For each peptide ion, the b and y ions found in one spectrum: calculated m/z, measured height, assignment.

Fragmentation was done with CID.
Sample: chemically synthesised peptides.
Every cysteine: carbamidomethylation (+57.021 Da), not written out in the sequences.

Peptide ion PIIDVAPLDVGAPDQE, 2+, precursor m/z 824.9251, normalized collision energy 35
> 276.119: 2 (y2)
> 324.228: 3 (b3)
> 391.146: 2 (y3)
> 439.255: 10 (b4)
> 488.199: 80 (y4)
> 538.324: 19 (b5)
> 559.236: 14 (y5)
> 609.361: 61 (b6)
> 616.257: 55 (y6)
> 706.413: 4 (b7)
> 715.326: 30 (y7)
> 934.524: 30 (b9)
> 943.437: 2 (y9)
> 1033.593: 72 (b10)
> 1040.490: 100 (y10)
> 1090.614: 15 (b11)
> 1111.527: 31 (y11)
> 1161.651: 97 (b12)
> 1258.704: 1 (b13)
> 1325.622: 4 (y13)
> 1373.731: 3 (b14)

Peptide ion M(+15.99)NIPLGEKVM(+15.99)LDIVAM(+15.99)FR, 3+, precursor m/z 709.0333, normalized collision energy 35
> 262.086: 5 (b2)
> 375.170: 18 (b3)
> 540.260: 3 (y4)
> 585.307: 2 (b5)
> 629.830: 1 (b11++)
> 639.328: 4 (y5)
> 642.328: 2 (b6)
> 677.865: 3 (y11++)
> 687.344: 3 (b12++)
> 743.886: 3 (b13++)
> 752.412: 2 (y6)
> 771.371: 5 (b7)
> 793.420: 2 (b14++)
> 827.439: 1 (y14++)
> 828.939: 1 (b15++)
> 867.439: 3 (y7)
> 875.965: 100 (y15++)
> 932.507: 6 (y16++)
> 989.529: 1 (y17++)

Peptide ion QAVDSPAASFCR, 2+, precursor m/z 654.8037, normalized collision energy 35
> 200.103: 4 (b2)
> 299.171: 11 (b3)
> 335.150: 7 (y2)
> 404.692: 12 (y7++)
> 414.198: 7 (b4)
> 448.208: 7 (y8++)
> 482.218: 24 (y3)
> 501.230: 12 (b5)
> 505.722: 6 (y9++)
> 555.256: 10 (y10++)
> 569.250: 61 (y4)
> 590.774: 6 (y11++)
> 598.283: 14 (b6)
> 640.287: 26 (y5)
> 669.320: 2 (b7)
> 711.324: 9 (y6)
> 740.357: 5 (b8)
> 808.377: 100 (y7)
> 827.389: 3 (b9)
> 895.409: 36 (y8)
> 974.458: 2 (b10)
> 1010.436: 35 (y9)
> 1109.504: 22 (y10)
> 1134.488: 3 (b11)
> 1180.542: 2 (y11)

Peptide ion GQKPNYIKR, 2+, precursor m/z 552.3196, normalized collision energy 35
> 175.119: 9 (y1)
> 186.087: 3 (b2)
> 303.214: 3 (y2)
> 314.182: 2 (b3)
> 344.674: 2 (b6++)
> 395.732: 3 (y6++)
> 401.216: 1 (b7++)
> 411.235: 1 (b4)
> 416.298: 6 (y3)
> 459.780: 39 (y7++)
> 523.809: 11 (y8++)
> 525.278: 5 (b5)
> 579.361: 2 (y4)
> 688.341: 3 (b6)
> 693.404: 3 (y5)
> 790.457: 100 (y6)
> 801.425: 4 (b7)
> 918.552: 9 (y7)
> 929.520: 9 (b8)

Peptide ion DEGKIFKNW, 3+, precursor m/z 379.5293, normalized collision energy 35
> 205.097: 7 (y1)
> 245.077: 24 (b2)
> 297.655: 4 (y4++)
> 302.098: 5 (b3)
> 319.140: 1 (y2)
> 345.676: 2 (b6++)
> 354.197: 19 (y5++)
> 409.724: 1 (b7++)
> 418.245: 1 (y6++)
> 430.193: 3 (b4)
> 447.235: 100 (y3)
> 466.745: 6 (b8++)
> 511.277: 5 (y8++)
> 543.277: 1 (b5)
> 594.303: 4 (y4)
> 707.388: 2 (y5)

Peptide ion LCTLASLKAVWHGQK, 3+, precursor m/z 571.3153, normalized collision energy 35
> 274.122: 9 (b2)
> 332.193: 1 (y3)
> 375.170: 2 (b3)
> 413.222: 2 (y7++)
> 469.252: 2 (y4)
> 477.269: 2 (y8++)
> 479.773: 2 (b9++)
> 488.254: 1 (b4)
> 529.307: 6 (b10++)
> 533.811: 5 (y9++)
> 559.291: 6 (b5)
> 612.846: 10 (y11++)
> 646.323: 1 (b6)
> 655.331: 4 (y5)
> 669.388: 12 (y12++)
> 690.876: 1 (b12++)
> 719.912: 100 (y13++)
> 754.399: 2 (y6)
> 783.417: 2 (b14++)
> 799.927: 23 (y14++)
> 825.437: 3 (y7)

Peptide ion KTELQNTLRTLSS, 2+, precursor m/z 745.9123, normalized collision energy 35
> 230.150: 2 (b2)
> 359.193: 4 (b3)
> 389.227: 1 (y7++)
> 407.214: 1 (y4)
> 472.277: 6 (b4)
> 542.809: 17 (b9++)
> 563.315: 25 (y5)
> 566.820: 4 (y10++)
> 593.333: 14 (b10++)
> 600.335: 10 (b5)
> 631.341: 2 (y11++)
> 649.875: 100 (b11++)
> 676.399: 20 (y6)
> 681.865: 6 (y12++)
> 693.391: 68 (b12++)
> 714.378: 12 (b6)
> 777.446: 18 (y7)
> 815.426: 4 (b7)
> 891.489: 40 (y8)
> 928.510: 11 (b8)
> 1019.548: 30 (y9)
> 1084.611: 12 (b9)
> 1132.632: 24 (y10)
> 1185.659: 2 (b10)
> 1261.675: 23 (y11)
> 1298.743: 2 (b11)
> 1362.722: 32 (y12)

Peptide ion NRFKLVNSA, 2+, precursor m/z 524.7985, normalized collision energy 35
> 177.087: 5 (y2)
> 271.151: 15 (b2)
> 273.661: 15 (b4++)
> 291.130: 23 (y3)
> 330.203: 3 (b5++)
> 379.737: 18 (b6++)
> 390.198: 10 (y4)
> 418.220: 21 (b3)
> 436.759: 26 (b7++)
> 467.777: 15 (y8++)
> 480.275: 90 (b8++)
> 503.282: 26 (y5)
> 546.315: 44 (b4)
> 631.377: 13 (y6)
> 659.399: 41 (b5)
> 758.467: 100 (b6)
> 778.446: 8 (y7)
> 872.510: 8 (b7)

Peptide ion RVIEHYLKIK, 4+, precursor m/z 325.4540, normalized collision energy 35
> 128.592: 49 (b2++)
> 130.602: 27 (y2++)
> 147.113: 31 (y1)
> 185.134: 6 (b3++)
> 194.650: 4 (y3++)
> 212.459: 6 (b5+++)
> 249.655: 6 (b4++)
> 251.192: 6 (y4++)
> 256.177: 100 (b2)
> 260.197: 37 (y2)
> 266.813: 8 (b6+++)
> 267.838: 39 (y6+++)
> 304.508: 12 (b7+++)
> 310.852: 22 (y7+++)
> 318.185: 12 (b5++)
> 332.723: 16 (y5++)
> 347.206: 4 (b8+++)
> 348.546: 14 (y8+++)
> 369.261: 43 (b3)
> 381.569: 10 (y9+++)
> 384.901: 18 (b9+++)
> 388.292: 10 (y3)
> 399.716: 29 (b6++)
> 401.253: 90 (y6++)
> 456.259: 96 (b7++)
> 465.774: 57 (y7++)
> 498.303: 18 (b4)
> 501.376: 8 (y4)
> 520.306: 16 (b8++)
> 522.316: 14 (y8++)
> 635.362: 4 (b5)
> 664.439: 6 (y5)

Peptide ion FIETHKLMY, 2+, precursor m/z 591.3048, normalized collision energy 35
> 182.081: 12 (y1)
> 261.160: 26 (b2)
> 313.122: 18 (y2)
> 346.183: 3 (y5++)
> 390.202: 8 (b3)
> 396.707: 3 (y6++)
> 426.206: 9 (y3)
> 435.248: 14 (b7++)
> 461.229: 20 (y7++)
> 491.250: 11 (b4)
> 500.768: 100 (b8++)
> 517.771: 15 (y8++)
> 554.301: 18 (y4)
> 628.309: 9 (b5)
> 691.360: 22 (y5)
> 756.404: 16 (b6)
> 792.407: 33 (y6)
> 869.488: 37 (b7)
> 921.450: 64 (y7)
> 1000.528: 20 (b8)

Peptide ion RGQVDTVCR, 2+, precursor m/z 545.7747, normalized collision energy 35
> 175.119: 13 (y1)
> 214.130: 3 (b2)
> 268.136: 2 (y4++)
> 342.188: 7 (b3)
> 375.184: 4 (y6++)
> 378.704: 5 (b7++)
> 434.218: 4 (y3)
> 439.213: 5 (y7++)
> 441.257: 8 (b4)
> 458.719: 7 (b8++)
> 467.724: 30 (y8++)
> 535.266: 100 (y4)
> 556.284: 76 (b5)
> 650.293: 13 (y5)
> 657.331: 14 (b6)
> 749.361: 5 (y6)
> 756.400: 20 (b7)
> 877.420: 6 (y7)
> 916.431: 18 (b8)
> 934.441: 20 (y8)